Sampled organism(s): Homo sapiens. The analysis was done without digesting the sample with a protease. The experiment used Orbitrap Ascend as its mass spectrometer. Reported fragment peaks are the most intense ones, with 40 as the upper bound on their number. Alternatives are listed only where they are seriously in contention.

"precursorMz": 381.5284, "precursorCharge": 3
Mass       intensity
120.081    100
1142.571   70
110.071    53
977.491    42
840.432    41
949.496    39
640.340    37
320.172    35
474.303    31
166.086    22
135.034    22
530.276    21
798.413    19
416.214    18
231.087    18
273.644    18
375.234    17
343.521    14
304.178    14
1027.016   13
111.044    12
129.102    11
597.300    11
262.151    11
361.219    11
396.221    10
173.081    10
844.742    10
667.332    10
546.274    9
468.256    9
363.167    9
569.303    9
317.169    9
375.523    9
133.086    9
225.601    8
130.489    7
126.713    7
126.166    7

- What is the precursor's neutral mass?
  1141.563 Da; that is (m/z − 1.00728) times 3.

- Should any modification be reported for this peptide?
  Yes, specifically cyclisation to pyroglutamate on the N-terminus.

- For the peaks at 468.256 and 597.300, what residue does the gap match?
  Spacing 129.044 -> glutamate (E), residue mass 129.043.

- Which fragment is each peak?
  110.071 = imm H | 120.081 = imm F | 166.086 = y1 | 273.644 = y4++ | 375.523 = p-H2O+++ | 416.214 = y6++ | 468.256 = b4 | 546.274 = y4 | 569.303 = a5 | 597.300 = b5 | 840.432 = b7 | 949.496 = a8 | 977.491 = b8 | 1142.571 = p

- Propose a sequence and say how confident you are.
  (pyro)-QSIRESRHF, probability 98%

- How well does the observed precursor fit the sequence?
  With a calculated m/z of 381.5282, the error comes to +0.5 ppm.

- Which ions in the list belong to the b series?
  b4, b5, b7 and b8.

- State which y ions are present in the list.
  y1, y4 and y6.

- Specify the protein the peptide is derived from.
  Myosin light chain kinase, smooth muscle (MYLK, Q15746), residues 1847 to 1855.